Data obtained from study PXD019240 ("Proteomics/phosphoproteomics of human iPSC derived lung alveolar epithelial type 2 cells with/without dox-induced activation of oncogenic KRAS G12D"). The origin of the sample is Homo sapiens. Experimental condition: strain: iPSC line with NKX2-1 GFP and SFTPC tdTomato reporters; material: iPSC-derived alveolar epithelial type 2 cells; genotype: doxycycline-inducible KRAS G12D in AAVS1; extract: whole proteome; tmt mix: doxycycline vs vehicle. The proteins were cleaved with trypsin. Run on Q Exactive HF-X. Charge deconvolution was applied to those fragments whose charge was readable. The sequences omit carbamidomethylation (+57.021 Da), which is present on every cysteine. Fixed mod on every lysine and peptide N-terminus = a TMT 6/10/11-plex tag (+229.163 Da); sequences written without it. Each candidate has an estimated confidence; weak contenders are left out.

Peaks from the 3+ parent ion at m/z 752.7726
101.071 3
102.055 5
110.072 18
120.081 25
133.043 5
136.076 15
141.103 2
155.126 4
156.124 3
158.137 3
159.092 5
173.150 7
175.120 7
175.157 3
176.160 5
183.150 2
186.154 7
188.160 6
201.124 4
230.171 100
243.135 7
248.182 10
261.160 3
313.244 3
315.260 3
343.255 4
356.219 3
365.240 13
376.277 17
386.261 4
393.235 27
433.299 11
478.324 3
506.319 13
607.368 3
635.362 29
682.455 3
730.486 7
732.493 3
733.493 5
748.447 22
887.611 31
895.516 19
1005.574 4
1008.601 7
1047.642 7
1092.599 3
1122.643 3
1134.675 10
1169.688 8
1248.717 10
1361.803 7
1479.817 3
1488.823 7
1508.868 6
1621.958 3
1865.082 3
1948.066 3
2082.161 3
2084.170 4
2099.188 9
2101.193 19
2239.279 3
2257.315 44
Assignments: y1 +K at 376.277; y2 +G at 433.299; y4 +PK at 887.611; y5 +C at 1047.642; y6 +S at 1134.675; y7 +N at 1248.717; y8 +L at 1361.803; y9 +F at 1508.868; y10 +L at 1621.958; b1 +Y at 393.235; b2 +I at 506.319; b3 +E at 635.362; b4 +L at 748.447; b5 +F at 895.516; b6 +L at 1008.601; b7 +N at 1122.643; a1 at 365.240; a2 at 478.324; a3 at 607.368; IE internal at 243.135; LF internal at 261.160; IEL internal at 356.219; Imm-E at 102.055; Imm-F at 120.081; Imm-C(cam) at 133.043; Imm-Y at 136.076; whole tag at 230.171
Plausible peptides:
- YIELFLNSCPKGK, probability 99%
Mods: only the fixed ones
Elemental formula: C96[13C]12H173N20[15N]3O26S
Calculated monoisotopic mass: 2255.2956 Da
Precursor error: +0.1 ppm
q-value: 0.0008
Precursor neutral mass: 2255.296 Da